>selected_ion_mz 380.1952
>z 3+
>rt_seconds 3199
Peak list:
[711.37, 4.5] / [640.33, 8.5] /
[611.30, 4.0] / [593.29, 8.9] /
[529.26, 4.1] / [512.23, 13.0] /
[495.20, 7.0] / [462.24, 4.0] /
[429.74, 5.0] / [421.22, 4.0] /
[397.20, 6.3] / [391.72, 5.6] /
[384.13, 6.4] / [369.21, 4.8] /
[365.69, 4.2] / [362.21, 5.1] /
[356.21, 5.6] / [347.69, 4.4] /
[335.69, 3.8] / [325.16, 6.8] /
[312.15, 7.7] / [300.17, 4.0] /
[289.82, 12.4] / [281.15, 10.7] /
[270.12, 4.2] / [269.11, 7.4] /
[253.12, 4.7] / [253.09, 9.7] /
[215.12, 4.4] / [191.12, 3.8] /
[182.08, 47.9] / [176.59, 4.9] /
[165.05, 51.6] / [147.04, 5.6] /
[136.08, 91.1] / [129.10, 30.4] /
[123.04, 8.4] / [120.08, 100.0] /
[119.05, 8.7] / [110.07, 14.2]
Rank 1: KMHDKVFAY
Confidence in the match: 0.99
Formula: C53H79N13O13S
Precursor mass error: -0.3 ppm
Intensity explained: 60%
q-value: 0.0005
Species: Homo sapiens
Neutral mass: 1137.564 Da
Annotated peaks:
120.08  imm(F)
136.08  imm(Y)
182.08  y(1)
110.07  imm(H)
512.23  b(4)
253.09  HD internal
640.33  b(5)
312.15  b(5)-NH3++
269.11  MH internal
495.20  b(4)-NH3
384.13  MHD internal
397.20  b(3)
369.21  a(3)
253.12  y(2)

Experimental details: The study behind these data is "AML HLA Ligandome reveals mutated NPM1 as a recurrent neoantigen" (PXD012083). The sample derives from Homo sapiens. Sample details: material: peripheral blood mononuclear cells; clinical group: acute myeloid leukemia; extract: HLA-bound peptides (immunoprecipitation). The experiment did not involve protease digestion of the sample. Fragmentation was done with HCD.